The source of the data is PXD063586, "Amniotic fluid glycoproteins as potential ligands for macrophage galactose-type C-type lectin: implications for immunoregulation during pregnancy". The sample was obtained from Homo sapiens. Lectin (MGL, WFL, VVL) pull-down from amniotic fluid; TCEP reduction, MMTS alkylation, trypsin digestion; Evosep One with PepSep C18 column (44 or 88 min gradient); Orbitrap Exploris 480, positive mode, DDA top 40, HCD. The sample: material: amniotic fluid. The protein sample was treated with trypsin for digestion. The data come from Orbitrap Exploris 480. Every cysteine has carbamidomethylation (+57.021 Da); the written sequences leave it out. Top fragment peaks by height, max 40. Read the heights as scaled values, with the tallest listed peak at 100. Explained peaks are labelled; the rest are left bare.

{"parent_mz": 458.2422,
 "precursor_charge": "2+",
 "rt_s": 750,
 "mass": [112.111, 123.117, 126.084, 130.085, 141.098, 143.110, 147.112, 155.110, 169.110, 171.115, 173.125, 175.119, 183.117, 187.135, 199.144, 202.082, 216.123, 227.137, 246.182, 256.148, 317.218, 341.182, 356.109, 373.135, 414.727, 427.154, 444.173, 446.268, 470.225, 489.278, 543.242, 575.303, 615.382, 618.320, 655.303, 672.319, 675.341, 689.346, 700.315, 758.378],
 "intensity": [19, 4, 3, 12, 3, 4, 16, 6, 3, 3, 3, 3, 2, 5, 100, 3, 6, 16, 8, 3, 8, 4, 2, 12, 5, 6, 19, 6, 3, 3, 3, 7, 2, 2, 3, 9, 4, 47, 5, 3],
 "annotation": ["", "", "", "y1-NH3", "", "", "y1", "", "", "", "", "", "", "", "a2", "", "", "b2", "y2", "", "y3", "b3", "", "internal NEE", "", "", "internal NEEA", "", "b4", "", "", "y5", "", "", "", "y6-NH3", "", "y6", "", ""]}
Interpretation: (+26)-SLNEEAVK, moderate
Observed mass: 914.470 Da